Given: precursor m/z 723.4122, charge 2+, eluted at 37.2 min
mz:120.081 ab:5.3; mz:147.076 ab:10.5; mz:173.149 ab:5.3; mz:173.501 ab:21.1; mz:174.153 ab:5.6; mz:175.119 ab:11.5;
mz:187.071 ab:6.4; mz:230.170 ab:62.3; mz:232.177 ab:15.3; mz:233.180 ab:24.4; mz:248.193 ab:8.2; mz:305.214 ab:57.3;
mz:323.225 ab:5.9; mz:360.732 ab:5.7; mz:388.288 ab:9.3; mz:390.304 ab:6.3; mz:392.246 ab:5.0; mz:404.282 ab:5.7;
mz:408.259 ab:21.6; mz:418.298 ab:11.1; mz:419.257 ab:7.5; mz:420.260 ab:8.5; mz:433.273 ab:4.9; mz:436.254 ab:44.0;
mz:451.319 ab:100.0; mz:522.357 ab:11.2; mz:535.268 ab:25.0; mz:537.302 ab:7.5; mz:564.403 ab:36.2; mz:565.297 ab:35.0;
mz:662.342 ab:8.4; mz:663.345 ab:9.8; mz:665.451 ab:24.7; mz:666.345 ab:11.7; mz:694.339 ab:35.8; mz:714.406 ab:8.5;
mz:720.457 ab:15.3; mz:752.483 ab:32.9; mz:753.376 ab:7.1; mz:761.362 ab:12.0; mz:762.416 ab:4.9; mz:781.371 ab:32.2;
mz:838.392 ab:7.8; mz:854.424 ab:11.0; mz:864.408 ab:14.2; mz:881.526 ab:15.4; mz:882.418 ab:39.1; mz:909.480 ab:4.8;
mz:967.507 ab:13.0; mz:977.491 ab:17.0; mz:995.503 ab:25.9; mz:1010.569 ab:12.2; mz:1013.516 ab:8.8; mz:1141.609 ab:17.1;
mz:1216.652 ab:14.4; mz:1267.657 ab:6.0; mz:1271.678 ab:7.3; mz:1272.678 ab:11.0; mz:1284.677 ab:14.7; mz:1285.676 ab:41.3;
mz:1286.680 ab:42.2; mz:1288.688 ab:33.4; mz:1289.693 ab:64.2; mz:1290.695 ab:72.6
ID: (tmtpro)-MEESTLK(tmtpro)
Probability: 99%
Next best: none
Modified residues: a TMTpro tag on the N-terminus and a TMTpro tag on K7
Explained intensity: 47%
Cleavages seen: 6 of 6
Source protein: Sulfotransferase 1 family member D1 (Sult1d1, G3V9R3)
Residues: 284-290
Species: Rattus norvegicus
Neutral mass: 1444.810 Da
Order not shown by the fragments: none
Identified fragments: 305.214 (tag ion); 408.259 (a1+); 436.254 (b1+); 451.319 (y1+); 537.302 (a2+); 564.403 (y2+); 565.297 (b2+); 665.451 (y3+); 666.345 (a3+); 694.339 (b3+); 714.406 (precursor-H2O++); 752.483 (y4+); 753.376 (a4+); 781.371 (b4+); 854.424 (a5+); 864.408 (b5-H2O+); 881.526 (y5+); 882.418 (b5+); 967.507 (a6+); 977.491 (b6-H2O+); 995.503 (b6+); 1010.569 (y6+)

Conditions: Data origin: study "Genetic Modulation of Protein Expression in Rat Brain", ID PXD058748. This sample is of Rattus norvegicus origin. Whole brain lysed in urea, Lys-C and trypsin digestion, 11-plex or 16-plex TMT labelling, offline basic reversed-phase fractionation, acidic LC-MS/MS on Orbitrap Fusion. Sample details: material: whole brain. Enzyme: trypsin. The instrument was Orbitrap Fusion, and the fragmentation method was HCD.